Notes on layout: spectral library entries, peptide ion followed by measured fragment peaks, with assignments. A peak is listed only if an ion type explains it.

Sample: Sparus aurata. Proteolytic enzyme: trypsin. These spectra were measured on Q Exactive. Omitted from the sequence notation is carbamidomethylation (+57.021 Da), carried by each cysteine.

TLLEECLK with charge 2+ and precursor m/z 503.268
74.060 10 a1
84.045 15 imm. E-H2O
84.081 24 imm. K-NH3
86.097 100 imm. L/I
102.055 6 imm. E
129.102 20 y1-H2O
130.086 12 y1-NH3
147.112 17 y1
187.143 85 a2
215.138 23 b2
243.133 4 int(LE)
420.226 6 y3
549.268 7 y4
678.309 12 y5
791.393 25 y6
Probability correct: 99%